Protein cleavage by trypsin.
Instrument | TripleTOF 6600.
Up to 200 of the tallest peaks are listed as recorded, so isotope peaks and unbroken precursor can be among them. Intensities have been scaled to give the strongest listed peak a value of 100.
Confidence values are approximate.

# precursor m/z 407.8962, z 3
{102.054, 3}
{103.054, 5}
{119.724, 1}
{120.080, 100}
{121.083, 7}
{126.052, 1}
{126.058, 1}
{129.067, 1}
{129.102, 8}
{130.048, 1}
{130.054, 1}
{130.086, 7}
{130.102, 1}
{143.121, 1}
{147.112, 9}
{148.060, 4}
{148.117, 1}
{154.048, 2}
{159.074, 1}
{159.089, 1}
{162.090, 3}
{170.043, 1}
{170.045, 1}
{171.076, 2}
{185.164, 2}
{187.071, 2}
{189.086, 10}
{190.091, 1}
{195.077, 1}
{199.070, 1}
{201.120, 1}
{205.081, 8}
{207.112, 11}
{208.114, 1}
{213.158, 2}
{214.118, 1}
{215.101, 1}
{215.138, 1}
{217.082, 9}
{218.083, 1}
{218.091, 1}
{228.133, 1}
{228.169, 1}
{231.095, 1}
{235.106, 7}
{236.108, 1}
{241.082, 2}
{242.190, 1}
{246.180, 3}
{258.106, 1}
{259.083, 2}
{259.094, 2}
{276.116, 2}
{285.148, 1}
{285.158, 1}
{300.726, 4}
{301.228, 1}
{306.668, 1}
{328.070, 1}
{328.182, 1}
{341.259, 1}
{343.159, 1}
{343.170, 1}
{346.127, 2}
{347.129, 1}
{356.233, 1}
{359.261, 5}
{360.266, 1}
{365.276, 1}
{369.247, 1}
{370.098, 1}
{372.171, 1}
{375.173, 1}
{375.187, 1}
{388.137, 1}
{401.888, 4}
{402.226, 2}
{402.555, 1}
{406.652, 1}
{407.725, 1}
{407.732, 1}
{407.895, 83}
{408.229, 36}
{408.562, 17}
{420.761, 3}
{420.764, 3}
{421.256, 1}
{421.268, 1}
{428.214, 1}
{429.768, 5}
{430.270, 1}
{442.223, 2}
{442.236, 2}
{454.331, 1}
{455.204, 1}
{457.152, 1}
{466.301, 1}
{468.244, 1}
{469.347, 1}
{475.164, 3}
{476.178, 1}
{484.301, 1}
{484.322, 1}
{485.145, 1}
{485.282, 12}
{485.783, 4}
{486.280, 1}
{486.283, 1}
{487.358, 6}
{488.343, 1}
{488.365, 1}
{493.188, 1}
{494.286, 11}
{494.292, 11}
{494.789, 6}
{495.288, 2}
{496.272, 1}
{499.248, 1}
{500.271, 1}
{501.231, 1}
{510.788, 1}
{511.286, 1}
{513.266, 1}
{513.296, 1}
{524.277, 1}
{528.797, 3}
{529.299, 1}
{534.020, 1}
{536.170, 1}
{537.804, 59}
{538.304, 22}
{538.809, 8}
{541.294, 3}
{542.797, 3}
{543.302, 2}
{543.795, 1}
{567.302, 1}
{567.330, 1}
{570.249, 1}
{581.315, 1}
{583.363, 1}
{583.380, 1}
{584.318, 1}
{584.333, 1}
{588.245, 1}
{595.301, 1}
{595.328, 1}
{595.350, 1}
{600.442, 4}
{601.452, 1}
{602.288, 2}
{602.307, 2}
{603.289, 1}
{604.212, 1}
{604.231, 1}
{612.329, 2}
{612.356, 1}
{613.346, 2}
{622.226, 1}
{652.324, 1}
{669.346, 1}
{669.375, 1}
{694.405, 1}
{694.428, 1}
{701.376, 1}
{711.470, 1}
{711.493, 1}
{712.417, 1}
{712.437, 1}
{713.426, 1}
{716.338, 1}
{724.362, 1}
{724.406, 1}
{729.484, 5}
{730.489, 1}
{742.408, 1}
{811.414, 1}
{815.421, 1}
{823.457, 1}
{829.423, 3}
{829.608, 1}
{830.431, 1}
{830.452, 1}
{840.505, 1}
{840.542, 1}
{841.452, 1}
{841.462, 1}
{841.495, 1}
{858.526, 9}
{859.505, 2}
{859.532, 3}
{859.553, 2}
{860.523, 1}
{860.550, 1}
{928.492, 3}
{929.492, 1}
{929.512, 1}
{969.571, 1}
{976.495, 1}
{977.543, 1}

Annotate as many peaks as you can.
102.05 imm E, 120.08 imm F, 121.08 imm F iso1, 129.10 y1-H2O, 130.09 y1-NH3, 147.11 y1, 148.12 y1 iso1, 185.16 internal LV-CO, 189.09 internal SE-CO, 190.09 internal SE-CO iso1, 199.07 internal SE-H2O, 207.11 a2, 208.11 a2 iso1, 213.16 internal LV, 217.08 internal SE, 218.08 internal SE iso1, 228.17 y2-H2O, 231.10 internal EE-CO, 235.11 b2, 236.11 b2 iso1, 241.08 internal EE-H2O, 246.18 y2, 259.09 internal EE, 300.73 y5 2+, 301.23 y5 2+ iso1, 341.26 y3-H2O, 346.13 internal SEE, 347.13 internal SEE iso1, 359.26 y3, 360.27 y3 iso1, 372.17 internal EEI, 388.14 internal EEE, 401.89 precursor-H2O 3+, 402.23 precursor-H2O 3+ iso1, 402.56 precursor-H2O 3+ iso2, 407.90 precursor 3+, 408.23 precursor 3+ iso1, 408.56 precursor 3+ iso2, 420.76 y7-H2O 2+, 421.26 y7-NH3 2+, 421.27 y7-H2O 2+ iso1, 429.77 y7 2+, 430.27 y7 2+ iso1, 454.33 internal IKLV, 469.35 y4-H2O, 475.16 internal SEEE, 485.28 y8-H2O 2+, 485.78 y8-H2O 2+ iso1, 486.28 y8-H2O 2+ iso2, 486.28 y8-H2O 2+ iso2, 487.36 y4, 488.37 y4 iso1, 493.19 b4, 494.29 y8 2+, 494.79 y8 2+ iso1, 495.29 y8 2+ iso2, 500.27 internal EEIK, 528.80 y9-H2O 2+, 529.30 y9-H2O 2+ iso1, 537.80 y9 2+, 538.30 y9 2+ iso1, 538.81 y9 2+ iso2, 600.44 y5, 601.45 y5 iso1, 622.23 b5, 711.47 y6-H2O, 729.48 y6, 730.49 y6 iso1, 841.50 y7-NH3, 858.53 y7, 859.53 y7 iso1, 860.52 y7 iso2, 860.55 y7 iso2, 976.50 b8

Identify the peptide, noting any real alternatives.
1. FSEEEIKLVK, firm

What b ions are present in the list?
b2, b4, b5 and b8.